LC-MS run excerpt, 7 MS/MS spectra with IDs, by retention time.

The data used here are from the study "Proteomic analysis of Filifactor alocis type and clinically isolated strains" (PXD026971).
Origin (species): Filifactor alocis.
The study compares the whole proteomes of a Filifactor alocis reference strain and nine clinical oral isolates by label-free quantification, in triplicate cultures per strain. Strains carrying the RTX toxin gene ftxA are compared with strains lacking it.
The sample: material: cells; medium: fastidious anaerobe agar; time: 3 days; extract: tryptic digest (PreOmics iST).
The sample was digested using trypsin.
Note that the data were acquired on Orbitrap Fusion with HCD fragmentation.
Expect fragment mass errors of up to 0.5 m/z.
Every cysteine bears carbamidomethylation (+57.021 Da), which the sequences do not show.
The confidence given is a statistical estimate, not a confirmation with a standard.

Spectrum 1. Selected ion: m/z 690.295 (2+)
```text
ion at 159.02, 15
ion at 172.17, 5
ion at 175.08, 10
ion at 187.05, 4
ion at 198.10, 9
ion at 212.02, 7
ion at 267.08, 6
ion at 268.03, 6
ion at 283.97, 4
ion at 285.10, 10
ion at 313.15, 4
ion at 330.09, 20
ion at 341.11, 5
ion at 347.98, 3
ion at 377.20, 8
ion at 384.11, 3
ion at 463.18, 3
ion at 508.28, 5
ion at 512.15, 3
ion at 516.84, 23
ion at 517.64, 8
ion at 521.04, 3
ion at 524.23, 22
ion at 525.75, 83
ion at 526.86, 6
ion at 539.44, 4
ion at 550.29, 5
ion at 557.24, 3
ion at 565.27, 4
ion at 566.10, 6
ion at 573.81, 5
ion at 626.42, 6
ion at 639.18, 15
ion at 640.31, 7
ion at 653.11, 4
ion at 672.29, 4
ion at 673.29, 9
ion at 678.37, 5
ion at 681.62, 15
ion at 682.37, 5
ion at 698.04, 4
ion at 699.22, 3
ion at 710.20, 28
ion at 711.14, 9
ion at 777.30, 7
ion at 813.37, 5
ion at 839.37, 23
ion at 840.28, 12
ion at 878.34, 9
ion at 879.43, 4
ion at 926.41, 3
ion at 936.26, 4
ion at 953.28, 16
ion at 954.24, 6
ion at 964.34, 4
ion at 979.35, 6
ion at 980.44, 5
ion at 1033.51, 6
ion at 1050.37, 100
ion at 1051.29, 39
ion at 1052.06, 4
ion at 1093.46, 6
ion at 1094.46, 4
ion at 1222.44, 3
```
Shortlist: {"GTGNPNEADFSDR": 0.99}
Intensity explained: 67%
Cleavages seen: 9 of 12
Peak labels:
b2: 159.02
y1: 175.08
b3-H2O: 198.10
b4-NH3: 313.15
b4: 330.09
y3: 377.20
y9-H2O(2+): 516.84
y4: 524.23
y9(2+): 525.75
y5: 639.18
y5 isotope: 640.31
b7-NH3: 653.11
y6: 710.20
y6 isotope: 711.14
y7: 839.37
y7 isotope: 840.28
y8-NH3: 936.26
y8: 953.28
y8 isotope: 954.24
y9: 1050.37
y9 isotope: 1051.29

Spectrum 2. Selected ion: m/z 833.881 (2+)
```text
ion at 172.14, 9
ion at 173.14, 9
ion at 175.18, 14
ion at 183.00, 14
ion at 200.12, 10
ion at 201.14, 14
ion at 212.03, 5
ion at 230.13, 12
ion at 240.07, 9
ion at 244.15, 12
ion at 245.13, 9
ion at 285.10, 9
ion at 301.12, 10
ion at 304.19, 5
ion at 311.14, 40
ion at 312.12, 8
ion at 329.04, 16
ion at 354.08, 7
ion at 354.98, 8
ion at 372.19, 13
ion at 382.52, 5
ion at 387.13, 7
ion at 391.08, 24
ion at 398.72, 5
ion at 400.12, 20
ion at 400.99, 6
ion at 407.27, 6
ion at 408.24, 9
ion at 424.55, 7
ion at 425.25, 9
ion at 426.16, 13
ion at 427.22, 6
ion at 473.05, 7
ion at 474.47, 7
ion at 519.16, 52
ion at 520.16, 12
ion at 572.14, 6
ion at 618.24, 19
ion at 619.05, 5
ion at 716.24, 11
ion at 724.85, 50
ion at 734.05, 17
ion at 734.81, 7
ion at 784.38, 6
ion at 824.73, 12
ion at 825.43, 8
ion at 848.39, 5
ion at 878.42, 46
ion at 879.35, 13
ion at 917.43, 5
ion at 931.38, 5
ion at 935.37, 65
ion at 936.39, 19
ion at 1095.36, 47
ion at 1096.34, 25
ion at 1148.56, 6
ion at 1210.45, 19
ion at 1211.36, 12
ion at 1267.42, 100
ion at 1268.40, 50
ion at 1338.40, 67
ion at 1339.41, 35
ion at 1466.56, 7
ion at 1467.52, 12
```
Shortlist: {"VTQAGDCGPYVQSER": 0.99}
Intensity explained: 79%
Cleavages seen: 13 of 14
Peak labels:
y1: 175.18
b2-H2O: 183.00
b2: 201.14
a3: 301.12
y2: 304.19
b3-H2O: 311.14
b3: 329.04
a4: 372.19
y3: 391.08
b4: 400.12
b4 isotope: 400.99
y4: 519.16
y4 isotope: 520.16
b6: 572.14
y5: 618.24
y5 isotope: 619.05
y13-H2O(2+): 724.85
y13(2+): 734.05
y14(2+): 784.38
p-H2O(2+): 824.73
y7: 878.42
y7 isotope: 879.35
y8-H2O: 917.43
y8: 935.37
y8 isotope: 936.39
y9: 1095.36
y9 isotope: 1096.34
b11: 1148.56
y10: 1210.45
y10 isotope: 1211.36
y11: 1267.42
y11 isotope: 1268.40
y12: 1338.40
y12 isotope: 1339.41
y13: 1466.56

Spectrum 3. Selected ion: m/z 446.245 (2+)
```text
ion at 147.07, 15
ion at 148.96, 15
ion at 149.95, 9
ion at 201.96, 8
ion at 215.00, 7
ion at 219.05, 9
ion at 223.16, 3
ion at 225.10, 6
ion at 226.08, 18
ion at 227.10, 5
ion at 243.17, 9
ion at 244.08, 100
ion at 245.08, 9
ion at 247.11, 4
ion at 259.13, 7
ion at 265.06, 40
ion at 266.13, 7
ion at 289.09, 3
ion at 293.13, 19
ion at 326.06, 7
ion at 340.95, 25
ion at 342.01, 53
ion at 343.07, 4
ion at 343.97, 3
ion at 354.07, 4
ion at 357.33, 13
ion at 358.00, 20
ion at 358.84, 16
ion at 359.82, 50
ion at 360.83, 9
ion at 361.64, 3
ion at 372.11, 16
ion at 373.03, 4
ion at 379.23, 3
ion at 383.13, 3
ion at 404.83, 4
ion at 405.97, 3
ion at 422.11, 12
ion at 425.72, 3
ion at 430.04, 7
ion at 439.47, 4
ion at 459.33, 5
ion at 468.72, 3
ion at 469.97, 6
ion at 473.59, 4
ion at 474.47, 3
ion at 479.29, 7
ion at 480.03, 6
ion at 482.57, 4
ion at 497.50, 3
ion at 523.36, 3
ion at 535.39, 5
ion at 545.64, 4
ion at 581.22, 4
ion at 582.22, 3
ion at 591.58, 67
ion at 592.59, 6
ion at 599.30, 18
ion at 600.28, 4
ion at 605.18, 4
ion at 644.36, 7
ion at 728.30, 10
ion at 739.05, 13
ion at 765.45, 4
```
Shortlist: {"YEEIIPK": 0.99}
Intensity explained: 33%
Cleavages seen: 6 of 6
Peak labels:
y1: 147.07
y2-H2O: 226.08
y2: 244.08
a2: 265.06
b2: 293.13
y3: 357.33
b3: 422.11
y5: 599.30
y5 isotope: 600.28
y6: 728.30

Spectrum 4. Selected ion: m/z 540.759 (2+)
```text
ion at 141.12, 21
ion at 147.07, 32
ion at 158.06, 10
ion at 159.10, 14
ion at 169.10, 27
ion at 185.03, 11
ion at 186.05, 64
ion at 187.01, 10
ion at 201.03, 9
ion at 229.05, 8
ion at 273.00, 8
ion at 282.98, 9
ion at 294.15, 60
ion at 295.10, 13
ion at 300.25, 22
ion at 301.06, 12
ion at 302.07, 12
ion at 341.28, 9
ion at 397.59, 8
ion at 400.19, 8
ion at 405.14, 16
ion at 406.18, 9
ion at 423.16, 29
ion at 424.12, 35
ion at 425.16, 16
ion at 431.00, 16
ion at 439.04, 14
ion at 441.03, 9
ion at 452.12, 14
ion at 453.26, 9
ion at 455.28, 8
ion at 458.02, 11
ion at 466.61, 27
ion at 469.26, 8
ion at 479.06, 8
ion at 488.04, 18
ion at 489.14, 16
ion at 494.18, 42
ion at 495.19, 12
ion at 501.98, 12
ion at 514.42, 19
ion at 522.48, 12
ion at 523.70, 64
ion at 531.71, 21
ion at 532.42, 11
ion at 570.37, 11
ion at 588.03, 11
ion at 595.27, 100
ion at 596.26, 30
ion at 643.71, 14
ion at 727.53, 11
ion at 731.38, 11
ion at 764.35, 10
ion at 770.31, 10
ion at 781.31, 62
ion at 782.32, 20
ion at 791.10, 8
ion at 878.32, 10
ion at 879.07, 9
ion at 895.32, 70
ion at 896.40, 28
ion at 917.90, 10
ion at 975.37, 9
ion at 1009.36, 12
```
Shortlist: {"ANNWTAEFK": 0.99}
Intensity explained: 54%
Cleavages seen: 8 of 8
Peak labels:
y1: 147.07
a2: 158.06
imm(W): 159.10
b2-NH3: 169.10
b2: 186.05
b3-NH3: 282.98
y2: 294.15
y3-H2O: 405.14
y3: 423.16
y4: 494.18
y4 isotope: 495.19
p-H2O(2+): 531.71
y5: 595.27
y5 isotope: 596.26
y6-NH3: 764.35
b7-NH3: 770.31
y6: 781.31
y6 isotope: 782.32
y7-NH3: 878.32
y7: 895.32
y7 isotope: 896.40
y8: 1009.36

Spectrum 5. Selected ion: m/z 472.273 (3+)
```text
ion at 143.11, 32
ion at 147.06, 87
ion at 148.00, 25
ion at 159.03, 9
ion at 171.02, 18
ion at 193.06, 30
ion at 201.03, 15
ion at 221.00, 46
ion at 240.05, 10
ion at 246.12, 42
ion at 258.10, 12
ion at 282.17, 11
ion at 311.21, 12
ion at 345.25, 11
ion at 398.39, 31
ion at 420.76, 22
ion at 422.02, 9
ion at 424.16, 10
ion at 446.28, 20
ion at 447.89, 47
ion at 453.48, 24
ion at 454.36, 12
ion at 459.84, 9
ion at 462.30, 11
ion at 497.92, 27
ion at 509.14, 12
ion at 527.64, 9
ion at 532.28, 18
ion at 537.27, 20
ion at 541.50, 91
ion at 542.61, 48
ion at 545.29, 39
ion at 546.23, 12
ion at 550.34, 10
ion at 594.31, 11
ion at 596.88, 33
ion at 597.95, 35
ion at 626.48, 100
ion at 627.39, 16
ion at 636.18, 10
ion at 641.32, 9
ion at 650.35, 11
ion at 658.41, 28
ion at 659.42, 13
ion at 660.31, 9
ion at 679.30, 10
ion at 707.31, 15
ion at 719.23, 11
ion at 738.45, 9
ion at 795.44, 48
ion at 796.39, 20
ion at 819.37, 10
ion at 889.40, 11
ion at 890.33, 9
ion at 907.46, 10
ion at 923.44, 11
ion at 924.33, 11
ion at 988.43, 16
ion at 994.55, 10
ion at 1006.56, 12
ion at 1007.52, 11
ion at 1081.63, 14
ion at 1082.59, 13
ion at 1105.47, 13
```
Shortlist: {"YGLSAQHIVTVVK": 0.99}
Intensity explained: 53%
Cleavages seen: 12 of 12
Peak labels:
y1: 147.06
a2: 193.06
b2: 221.00
y2: 246.12
y3: 345.25
y7(2+): 398.39
y4: 446.28
y8(2+): 462.30
y9(2+): 497.92
y10(2+): 541.50
y5: 545.29
y5 isotope: 546.23
y11(2+): 597.95
y12(2+): 626.48
y6-NH3: 641.32
y6: 658.41
y6 isotope: 659.42
y7: 795.44
y7 isotope: 796.39
y8: 923.44
y9: 994.55
y10: 1081.63

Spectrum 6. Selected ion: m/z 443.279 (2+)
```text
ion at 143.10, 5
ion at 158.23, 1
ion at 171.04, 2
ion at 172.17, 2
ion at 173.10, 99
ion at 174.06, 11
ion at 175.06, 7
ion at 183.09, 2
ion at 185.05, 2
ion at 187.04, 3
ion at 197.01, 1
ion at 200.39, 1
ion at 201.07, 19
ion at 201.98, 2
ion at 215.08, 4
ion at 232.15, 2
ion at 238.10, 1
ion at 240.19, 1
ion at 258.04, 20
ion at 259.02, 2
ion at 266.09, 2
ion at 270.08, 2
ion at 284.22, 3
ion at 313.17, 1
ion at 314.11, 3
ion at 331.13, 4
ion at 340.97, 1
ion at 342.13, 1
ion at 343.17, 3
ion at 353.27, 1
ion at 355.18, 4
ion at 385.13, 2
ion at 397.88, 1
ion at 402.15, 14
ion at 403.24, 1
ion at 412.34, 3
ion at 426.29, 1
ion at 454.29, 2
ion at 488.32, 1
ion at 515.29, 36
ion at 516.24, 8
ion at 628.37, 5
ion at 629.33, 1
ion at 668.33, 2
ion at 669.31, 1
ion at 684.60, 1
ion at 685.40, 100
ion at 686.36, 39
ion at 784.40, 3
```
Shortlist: {"TVGILAVGR": 0.99}
Intensity explained: 84%
Cleavages seen: 8 of 8
Peak labels:
a2: 173.10
y1: 175.06
b2: 201.07
y2-NH3: 215.08
y2: 232.15
b3: 258.04
y3-NH3: 314.11
y3: 331.13
y4: 402.15
y4 isotope: 403.24
y5: 515.29
y5 isotope: 516.24
y6: 628.37
y6 isotope: 629.33
y7: 685.40
y7 isotope: 686.36
y8: 784.40

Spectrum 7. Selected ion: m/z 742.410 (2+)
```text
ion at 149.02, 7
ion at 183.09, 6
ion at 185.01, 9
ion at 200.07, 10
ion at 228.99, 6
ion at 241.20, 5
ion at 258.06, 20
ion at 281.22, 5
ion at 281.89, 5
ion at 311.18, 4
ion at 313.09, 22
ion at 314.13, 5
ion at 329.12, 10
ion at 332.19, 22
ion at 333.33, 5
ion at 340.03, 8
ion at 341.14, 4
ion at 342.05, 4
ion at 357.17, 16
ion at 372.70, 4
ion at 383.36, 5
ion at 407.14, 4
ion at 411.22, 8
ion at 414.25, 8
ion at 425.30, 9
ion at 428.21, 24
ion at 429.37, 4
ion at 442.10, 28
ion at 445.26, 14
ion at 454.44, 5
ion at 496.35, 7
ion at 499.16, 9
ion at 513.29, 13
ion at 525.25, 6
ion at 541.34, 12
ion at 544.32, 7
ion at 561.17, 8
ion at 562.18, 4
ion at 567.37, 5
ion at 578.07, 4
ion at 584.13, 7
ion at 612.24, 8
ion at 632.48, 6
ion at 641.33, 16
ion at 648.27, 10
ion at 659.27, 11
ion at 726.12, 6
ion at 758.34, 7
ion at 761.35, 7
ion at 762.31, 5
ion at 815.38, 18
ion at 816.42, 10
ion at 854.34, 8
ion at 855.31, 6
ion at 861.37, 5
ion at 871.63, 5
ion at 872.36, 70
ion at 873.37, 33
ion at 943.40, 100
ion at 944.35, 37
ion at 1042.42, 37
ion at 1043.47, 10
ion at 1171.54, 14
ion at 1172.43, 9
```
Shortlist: {"LAQEVAGGVDVIGQK": 0.99}
Intensity explained: 64%
Cleavages seen: 11 of 14
Peak labels:
b2: 185.01
y2-NH3: 258.06
b3: 313.09
y3: 332.19
a4: 414.25
b4: 442.10
y4: 445.26
b5: 541.34
y5: 544.32
b6: 612.24
y6: 659.27
y7: 758.34
y8: 815.38
y8 isotope: 816.42
y9-H2O: 854.34
y9: 872.36
y9 isotope: 873.37
y10: 943.40
y10 isotope: 944.35
y11: 1042.42
y11 isotope: 1043.47
y12: 1171.54
y12 isotope: 1172.43